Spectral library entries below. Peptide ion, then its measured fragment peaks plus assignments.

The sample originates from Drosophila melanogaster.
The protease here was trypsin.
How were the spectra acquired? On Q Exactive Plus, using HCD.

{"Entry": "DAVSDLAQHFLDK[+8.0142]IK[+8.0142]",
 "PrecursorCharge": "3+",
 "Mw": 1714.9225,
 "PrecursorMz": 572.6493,
 "ions": [[137.104, 32], [137.117, 80, "y1-H2O"], [141.066, 50], [143.118, 24], [155.127, 75, "y1"], [159.077, 437, "a2"], [159.113, 21, "internal-VS-CO"], [187.071, 445, "b2"], [187.108, 29, "internal-VS"], [229.118, 11, "internal-DL"], [240.134, 44], [241.118, 30], [250.201, 14, "y2-H2O"], [252.143, 15, "internal-DK[+8.0142]"], [258.145, 39, "a3"], [268.129, 11, "b3-H2O"], [268.211, 53, "y2"], [286.140, 90, "b3"], [302.135, 25, "internal-VSD"], [316.150, 52, "internal-SDL"], [373.172, 17, "b4"], [387.187, 28, "internal-SDLA"], [404.320, 76, "y3"], [458.783, 29, "y7++"], [510.961, 11], [513.807, 13, "y8-H2O++"], [514.301, 29, "y8-NH3++"], [519.347, 30, "y4"], [522.812, 14, "y8++"], [532.274, 12], [558.331, 98, "y9++"], [582.302, 11], [614.372, 12], [614.873, 151, "y10++"], [624.846, 17], [630.338, 13], [632.431, 29, "y5"], [638.843, 39], [652.305, 18], [671.885, 18], [672.386, 164, "y11++"], [674.377, 11], [688.377, 29], [698.385, 11], [706.897, 67, "y12-H2O++"], [715.402, 81], [715.902, 1000, "y12++"], [756.431, 41, "y13-H2O++"], [764.936, 43], [765.436, 439, "y13++"], [779.499, 55, "y6"], [799.371, 19], [912.458, 21], [916.559, 78, "y7"], [961.534, 12], [1027.484, 46], [1027.595, 16, "y8-NH3"], [1044.617, 34, "y8"], [1115.656, 33, "y9"], [1126.551, 23], [1163.594, 24], [1258.663, 12], [1262.654, 12], [1276.678, 16]]}
Confidence: almost certain

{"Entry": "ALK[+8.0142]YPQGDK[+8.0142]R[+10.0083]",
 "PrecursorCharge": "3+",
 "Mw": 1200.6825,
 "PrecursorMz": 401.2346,
 "ions": [[84.045, 449, "imm Q-NH3"], [84.081, 191], [86.097, 672, "imm L/I"], [90.095, 228], [101.072, 81, "imm Q"], [102.056, 253], [110.072, 130], [115.087, 260], [129.103, 300], [136.076, 201, "imm Y"], [137.117, 1000], [141.066, 79], [143.082, 201], [147.113, 132], [157.134, 799, "a2"], [167.082, 154], [169.061, 279], [173.056, 111], [175.119, 340], [185.128, 432, "b2"], [245.077, 84], [275.208, 156], [287.682, 96], [300.180, 97], [313.186, 140], [321.237, 500, "b3"], [323.200, 139], [339.862, 87, "y8+++"], [341.110, 149], [358.719, 149], [359.702, 401, "y6++"], [368.664, 197], [369.189, 96], [377.556, 120, "y9+++"], [385.221, 97], [391.697, 623], [392.721, 127], [404.252, 106], [412.255, 154], [414.235, 270], [417.247, 75], [418.996, 125], [423.242, 104], [441.234, 254, "b8++"], [459.239, 75], [470.153, 111], [480.754, 76], [493.286, 155, "y4"], [503.319, 152], [508.787, 96], [509.293, 462, "b9++"], [530.275, 111], [532.274, 77], [537.774, 108], [541.191, 76], [541.298, 207], [565.831, 154, "y9++"], [574.357, 219], [627.346, 129], [645.396, 185], [697.339, 87], [716.432, 75], [718.397, 424, "y6"], [881.459, 98, "b8"]]}
Confidence: almost certain

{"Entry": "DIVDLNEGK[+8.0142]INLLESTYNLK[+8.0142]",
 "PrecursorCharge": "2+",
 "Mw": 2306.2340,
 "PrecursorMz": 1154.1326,
 "ions": [[185.128, 101], [201.124, 340, "a2"], [223.805, 122], [229.119, 581, "b2"], [261.156, 97], [268.211, 183, "y2"], [328.186, 145, "b3"], [365.228, 154, "y3-NH3"], [382.254, 397, "y3"], [443.214, 609, "b4"], [528.300, 85, "a5"], [545.318, 223, "y4"], [556.298, 229, "b5"], [579.282, 77], [646.366, 146, "y5"], [670.341, 187, "b6"], [723.407, 147, "b13++"], [733.397, 506, "y6"], [751.361, 81], [787.928, 90, "b14++"], [799.385, 337, "b7"], [862.442, 458, "y7"], [876.484, 220, "y15++"], [933.021, 609, "y16++"], [968.995, 176], [975.528, 418, "y8"], [990.537, 334, "y17++"], [992.513, 86, "b9"], [1040.071, 149, "y18++"], [1040.568, 310, "y18++ isotope"], [1077.063, 207, "b19++"], [1087.592, 77, "b10-H2O"], [1088.605, 250, "y9"], [1089.667, 310], [1096.611, 145, "y19++"], [1105.603, 439, "b10"], [1106.507, 213], [1107.034, 78], [1115.081, 78], [1120.058, 80], [1136.641, 78], [1144.028, 88], [1145.133, 267], [1145.619, 1000, "parent-NH3++"], [1187.589, 79], [1188.591, 107], [1202.654, 629, "y10"], [1219.639, 128, "b11"], [1260.636, 74], [1315.732, 554, "y11"], [1332.733, 156, "b12"], [1445.814, 199, "b13"], [1451.843, 195, "y12"], [1508.865, 621, "y13"], [1521.805, 78], [1574.865, 202, "b14"], [1633.732, 78], [1637.911, 257, "y14"], [1645.808, 90], [1751.962, 273, "y15"], [1758.894, 98], [1926.998, 80], [1980.078, 119, "y17"], [2041.032, 103]]}
Confidence: almost certain